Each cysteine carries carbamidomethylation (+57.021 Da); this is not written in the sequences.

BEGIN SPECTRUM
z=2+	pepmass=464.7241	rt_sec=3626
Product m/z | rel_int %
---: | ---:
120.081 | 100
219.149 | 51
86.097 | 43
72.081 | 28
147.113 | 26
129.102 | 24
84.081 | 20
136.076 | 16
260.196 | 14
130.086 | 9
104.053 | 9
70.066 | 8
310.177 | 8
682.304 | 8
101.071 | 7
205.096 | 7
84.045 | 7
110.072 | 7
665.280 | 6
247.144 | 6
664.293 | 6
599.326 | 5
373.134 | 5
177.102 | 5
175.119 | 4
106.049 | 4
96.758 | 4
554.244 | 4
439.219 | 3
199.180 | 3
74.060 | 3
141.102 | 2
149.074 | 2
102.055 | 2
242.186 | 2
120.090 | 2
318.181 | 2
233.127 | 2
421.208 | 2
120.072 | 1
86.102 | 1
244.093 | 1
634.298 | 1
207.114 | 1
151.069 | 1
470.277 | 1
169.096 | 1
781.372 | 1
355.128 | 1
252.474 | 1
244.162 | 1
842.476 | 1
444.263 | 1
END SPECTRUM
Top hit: FVQDEYK, probability 99%
Molecular formula: C43H61N9O14; Intensity explained: 71%; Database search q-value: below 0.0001; From protein: Short/branched chain specific acyl-CoA dehydrogenase, mitochondrial (TRIADDRAFT_19851, B3RK82); Measured neutral mass: 927.434 Da; Stretches of unproven order: none
Labelled peaks:
m/z 72.08: imm. V
m/z 84.05: imm. E-H2O
m/z 84.08: imm. K-NH3
m/z 101.07: imm. Q
m/z 102.06: imm. E
m/z 120.08: imm. F
m/z 129.10: y1-H2O
m/z 130.09: y1-NH3
m/z 136.08: imm. Y
m/z 147.11: y1
m/z 219.15: a2
m/z 244.09: internal-QD
m/z 247.14: b2
m/z 310.18: y2
m/z 355.13: internal-QDE-H2O
m/z 373.13: internal-QDE
m/z 421.21: y3-H2O
m/z 439.22: y3
m/z 554.24: y4
m/z 664.29: y5-H2O
m/z 665.28: y5-NH3
m/z 682.30: y5
m/z 781.37: y6

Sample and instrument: The sample originates from Trichoplax sp. H2. Recorded for this sample: material: whole animals. Digestion of the proteins employed trypsin. The spectra come from Q Exactive, and fragmentation was by HCD.